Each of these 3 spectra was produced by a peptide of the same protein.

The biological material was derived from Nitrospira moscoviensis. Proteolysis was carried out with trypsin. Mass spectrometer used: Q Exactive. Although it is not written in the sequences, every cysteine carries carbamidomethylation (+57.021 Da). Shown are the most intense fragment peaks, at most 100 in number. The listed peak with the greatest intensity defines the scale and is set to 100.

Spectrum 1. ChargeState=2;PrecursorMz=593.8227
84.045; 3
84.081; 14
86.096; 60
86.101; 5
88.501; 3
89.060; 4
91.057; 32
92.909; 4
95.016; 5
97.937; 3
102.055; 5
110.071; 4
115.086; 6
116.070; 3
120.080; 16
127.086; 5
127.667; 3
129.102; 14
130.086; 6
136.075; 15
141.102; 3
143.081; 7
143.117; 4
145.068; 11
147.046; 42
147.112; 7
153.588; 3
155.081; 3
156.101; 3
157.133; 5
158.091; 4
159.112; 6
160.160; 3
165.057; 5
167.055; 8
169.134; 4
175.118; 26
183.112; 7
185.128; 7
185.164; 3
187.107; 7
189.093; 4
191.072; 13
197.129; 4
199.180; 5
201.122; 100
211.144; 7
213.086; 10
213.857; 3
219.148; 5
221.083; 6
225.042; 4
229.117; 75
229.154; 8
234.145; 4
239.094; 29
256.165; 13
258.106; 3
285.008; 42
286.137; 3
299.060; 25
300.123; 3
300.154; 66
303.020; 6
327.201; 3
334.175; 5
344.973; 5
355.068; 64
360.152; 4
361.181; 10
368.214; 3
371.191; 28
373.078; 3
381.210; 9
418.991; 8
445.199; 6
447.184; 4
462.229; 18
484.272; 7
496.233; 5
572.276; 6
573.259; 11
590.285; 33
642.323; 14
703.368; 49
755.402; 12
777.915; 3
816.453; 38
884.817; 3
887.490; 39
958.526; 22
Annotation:
ion	m/z
y1	175.118
y3	361.181
y4	462.229
y5	590.285
y6	703.368
y7	816.453
y8	887.490
y9	958.526
b2	229.117
b3	300.154
b4	371.191
b5	484.272
y1-NH3	158.091
y4-NH3	445.199
y5-H2O	572.276
y5-NH3	573.259
a2	201.122
int(AA-CO)	115.086
int(AA)	143.081
int(LA-CO)	157.133
int(LA)	185.128
int(LAA)	256.165
imm(E-H2O)	84.045
imm(L/I)	86.096
imm(E)	102.055
Sequence: DLAALIQTGER
Match confidence: confident

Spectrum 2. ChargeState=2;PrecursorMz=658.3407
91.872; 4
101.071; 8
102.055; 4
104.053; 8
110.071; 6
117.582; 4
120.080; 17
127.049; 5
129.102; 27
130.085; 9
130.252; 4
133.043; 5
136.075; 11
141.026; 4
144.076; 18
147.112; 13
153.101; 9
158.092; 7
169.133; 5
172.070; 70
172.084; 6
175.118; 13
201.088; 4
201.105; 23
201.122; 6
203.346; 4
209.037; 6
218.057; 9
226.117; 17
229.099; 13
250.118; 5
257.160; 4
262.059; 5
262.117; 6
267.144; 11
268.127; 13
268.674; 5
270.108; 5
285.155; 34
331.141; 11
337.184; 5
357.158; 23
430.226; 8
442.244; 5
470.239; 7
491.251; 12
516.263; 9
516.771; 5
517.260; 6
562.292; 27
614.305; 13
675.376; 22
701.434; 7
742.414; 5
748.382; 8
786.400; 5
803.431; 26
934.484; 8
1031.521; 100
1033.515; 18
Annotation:
ion	m/z
y1	175.118
y5	491.251
y6	562.292
y7	675.376
y8	803.431
y9	934.484
y10	1031.521
y10++	516.263
b2	172.070
b3	285.155
y1-NH3	158.092
y8-NH3	786.400
b3-H2O	267.144
b3-NH3	268.127
a2	144.076
a3	257.160
int(PM-CO)	201.105
int(PM)	229.099
int(PMQ)	357.158
int(LPMQ)	470.239
imm(Q)	101.071
imm(M)	104.053
Sequence: NGLPMQIASAASR
Match confidence: confident

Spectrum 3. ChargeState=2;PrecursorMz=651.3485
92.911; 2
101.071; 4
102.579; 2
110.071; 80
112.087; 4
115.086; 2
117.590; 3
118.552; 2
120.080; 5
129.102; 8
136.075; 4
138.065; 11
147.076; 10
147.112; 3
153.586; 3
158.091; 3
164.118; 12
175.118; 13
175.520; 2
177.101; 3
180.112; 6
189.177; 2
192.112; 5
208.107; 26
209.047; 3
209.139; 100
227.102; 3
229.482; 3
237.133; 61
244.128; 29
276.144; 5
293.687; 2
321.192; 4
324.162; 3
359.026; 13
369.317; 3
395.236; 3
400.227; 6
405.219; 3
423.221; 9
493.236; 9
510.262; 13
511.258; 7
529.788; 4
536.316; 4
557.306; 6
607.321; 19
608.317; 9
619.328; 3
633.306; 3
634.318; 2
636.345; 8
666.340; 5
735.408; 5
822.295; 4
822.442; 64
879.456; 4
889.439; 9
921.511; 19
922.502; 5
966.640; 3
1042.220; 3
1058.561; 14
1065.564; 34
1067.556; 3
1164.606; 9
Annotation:
ion	m/z
y1	147.076
y2	244.128
y6	666.340
y7	822.442
y8	879.456
y10	1065.564
b2	237.133
b3	324.162
b6	636.345
b10	1058.561
b10++	529.788
y2-NH3	227.102
b4-H2O	405.219
b6-NH3	619.328
a2	209.139
int(SVGR)	400.227
int(PPLD)	423.221
imm(Q)	101.071
imm(H)	110.071
imm(R-NH3)	112.087
Sequence: HVSVGRPPLDPQ
Match confidence: confident

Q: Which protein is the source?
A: UDP-glucose 6-dehydrogenase (udg, A0A0K2GIT0).

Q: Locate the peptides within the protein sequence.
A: DLAALIQTGER (267-277), NGLPMQIASAASR (278-290), HVSVGRPPLDPQ (427-438).

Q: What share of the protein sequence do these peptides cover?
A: Covered residues: 36/438 (8%).